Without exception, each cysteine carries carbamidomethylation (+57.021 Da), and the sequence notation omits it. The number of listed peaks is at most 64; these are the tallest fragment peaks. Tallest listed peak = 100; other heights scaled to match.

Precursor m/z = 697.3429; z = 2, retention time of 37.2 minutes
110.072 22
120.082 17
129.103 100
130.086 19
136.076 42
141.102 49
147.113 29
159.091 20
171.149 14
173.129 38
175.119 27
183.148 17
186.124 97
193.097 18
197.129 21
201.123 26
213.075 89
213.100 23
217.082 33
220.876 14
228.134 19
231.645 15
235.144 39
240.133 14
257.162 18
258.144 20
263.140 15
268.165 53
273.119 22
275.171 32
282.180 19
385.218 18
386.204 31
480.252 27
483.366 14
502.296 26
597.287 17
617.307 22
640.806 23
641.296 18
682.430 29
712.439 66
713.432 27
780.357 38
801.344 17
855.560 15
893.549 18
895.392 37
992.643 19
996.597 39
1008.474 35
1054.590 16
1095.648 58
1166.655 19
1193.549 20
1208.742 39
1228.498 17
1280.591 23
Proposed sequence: LSGQLDYHGFEK (99%)
Modified residues: none
Calculated mass: 1392.6674 Da
Explained intensity: 36%
Backbone bonds with an ion: 9 of 11
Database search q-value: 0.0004
From protein: Trifunctional enzyme subunit alpha, mitochondrial (hadhaa, A7YT47)
Residues: 427-438
Species: Danio rerio
Neutral mass: 1392.671 Da
Peak identities:
imm H 110.072
imm F 120.082
y1-H2O 129.103
y1-NH3 130.086
imm Y 136.076
y1 147.113
a2 173.129
b2 201.123
b3-H2O 240.133
b3 258.144
internal SGQ 273.119
b4 386.204
y4 480.252
y10^2 597.287
y5 617.307
y11^2 640.806
y6 780.357
y7 895.392
y8 1008.474
y10 1193.549
y11 1280.591

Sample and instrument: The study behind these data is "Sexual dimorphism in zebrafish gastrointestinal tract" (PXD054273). Origin (species): Danio rerio. The sample: material: gastrointestinal tract. Enzyme used for proteolysis: trypsin. The fragmentation method was HCD, and the measurements were made on Q Exactive HF.